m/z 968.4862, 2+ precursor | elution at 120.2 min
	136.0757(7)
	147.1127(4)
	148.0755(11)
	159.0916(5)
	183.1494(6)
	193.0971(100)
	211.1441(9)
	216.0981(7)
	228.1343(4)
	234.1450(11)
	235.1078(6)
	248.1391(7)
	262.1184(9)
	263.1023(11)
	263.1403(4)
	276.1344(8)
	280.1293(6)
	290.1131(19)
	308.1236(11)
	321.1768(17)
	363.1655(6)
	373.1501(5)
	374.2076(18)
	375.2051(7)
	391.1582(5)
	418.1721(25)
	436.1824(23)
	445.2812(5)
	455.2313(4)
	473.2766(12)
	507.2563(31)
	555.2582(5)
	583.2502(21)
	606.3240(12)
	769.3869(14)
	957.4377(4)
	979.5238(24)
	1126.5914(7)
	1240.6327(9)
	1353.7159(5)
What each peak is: 193.0971 is a1, 507.2563 is y4, 418.1721 is b3-H2O, 979.5238 is y8, 436.1824 is b3, 583.2502 is b4, 290.1131 is b2-H2O, 374.2076 is internal PIY, 321.1768 is y3, 769.3869 is y6, 473.2766 is internal PIYV, 606.3240 is y5, 308.1236 is b2, 234.1450 is y2, 1240.6327 is y10, 262.1184 is internal NF, 211.1441 is internal PI, 276.1344 is internal QF, 375.2051 is internal FIN, 136.0757 is immonium Y, 248.1391 is internal QF-CO, 1126.5914 is y9, 216.0981 is internal SQ, 183.1494 is internal PI-CO, 280.1293 is a2, 363.1655 is internal SQF, 555.2582 is a4, 159.0916 is immonium W, 1353.7159 is y11, 228.1343 is internal IN, 147.1127 is y1, 263.1403 is internal YV, 957.4377 is b7
Proposed sequence: (cam)-YSQFINFPIYVWSSK [75%]

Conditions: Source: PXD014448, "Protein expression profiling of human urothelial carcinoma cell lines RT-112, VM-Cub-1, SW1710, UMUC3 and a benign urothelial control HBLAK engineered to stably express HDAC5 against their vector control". The biological material was derived from Homo sapiens. Cells lysed in urea/thiourea/CHAPS buffer, proteins stacked in acrylamide gel, in-gel trypsin digestion; label-free LC-MS on Ultimate 3000 RSLC with 2 h gradient and Q Exactive Plus, data-dependent top10; MaxQuant LFQ. Recorded for this sample: strain: HBLAK; material: cultured cells; genotype: empty vector control; health: benign urothelial; medium: CnT-Prime epithelial culture medium. For digestion, trypsin was used. Peptide fragmentation: HCD.